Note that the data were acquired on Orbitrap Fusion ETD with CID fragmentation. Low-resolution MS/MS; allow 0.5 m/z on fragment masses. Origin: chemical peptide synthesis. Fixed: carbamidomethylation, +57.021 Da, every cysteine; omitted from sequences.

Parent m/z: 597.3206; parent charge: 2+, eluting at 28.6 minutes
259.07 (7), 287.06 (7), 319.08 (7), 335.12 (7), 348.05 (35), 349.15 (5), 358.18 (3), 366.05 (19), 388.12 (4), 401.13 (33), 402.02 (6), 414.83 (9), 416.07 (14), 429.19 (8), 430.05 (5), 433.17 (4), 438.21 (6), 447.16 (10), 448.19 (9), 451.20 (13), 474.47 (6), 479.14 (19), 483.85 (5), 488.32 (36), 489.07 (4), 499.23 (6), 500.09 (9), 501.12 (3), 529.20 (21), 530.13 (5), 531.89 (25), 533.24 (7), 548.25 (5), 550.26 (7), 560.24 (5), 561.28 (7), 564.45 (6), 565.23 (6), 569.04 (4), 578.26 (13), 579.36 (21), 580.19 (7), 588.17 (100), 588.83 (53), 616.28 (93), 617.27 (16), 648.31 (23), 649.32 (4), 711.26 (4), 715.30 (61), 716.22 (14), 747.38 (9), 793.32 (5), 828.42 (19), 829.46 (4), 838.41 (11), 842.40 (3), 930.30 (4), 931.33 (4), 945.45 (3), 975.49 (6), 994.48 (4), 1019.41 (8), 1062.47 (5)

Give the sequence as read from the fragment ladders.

The precursor has m/z 597.3206 and charge 2+, which gives a neutral mass of 1192.627 Da.

y ions, from the C-terminus, starting at water plus a proton (19.018):
y? 401.13: +382.11 = a gap (residues unknown)
y? 529.20: +128.07 = K/Q
y? 616.28: +87.08 = S
y? 715.30: +99.02 = V
y? 828.42: +113.12 = L/I
y? 975.49: +147.07 = F
y? 1062.47: +86.98 = S
From: last y ion; to: whole peptide (MH+); difference: 131.16 = M

b series | from N-terminus | start H+ (1.007):
b? 366.05: +365.04 = a gap (residues unknown)
b? 479.14: +113.09 = L/I
b? 578.26: +99.12 = V
b? 793.32: +215.06 = a mass that would fit K/Q + S, or N + T
b? 1019.41: +226.09 = a mass that would fit E + P, or L/I + L/I
Last b ion to MH+ minus water: 156.21 = R

From these steps alone: MSFLVS(K/Q)[gap 226.09]R. Read L as L or I.

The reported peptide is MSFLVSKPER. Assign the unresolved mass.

PE accounts for the 226.09 gap (calc. 226.095).
The peptide's calculated mass is 1192.627 Da.

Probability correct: 99%
Peak identities: 401.13: y3; 529.20: y4; 616.28: y5; 715.30: y6; 358.18: y6^2; 828.42: y7; 414.83: y7^2; 975.49: y8; 488.32: y8^2; 1062.47: y9; 531.89: y9^2; 366.05: b3; 479.14: b4; 578.26: b5; 793.32: b7; 1019.41: b9; 287.06: y2-NH3; 348.05: b3-H2O; 560.24: b5-H2O; 451.20: a4; 550.26: a5; 588.17: precursor-H2O^2; 402.02: y3+i; 530.13: y4+i; 617.27: y5+i; 716.22: y6+i; 829.46: y7+i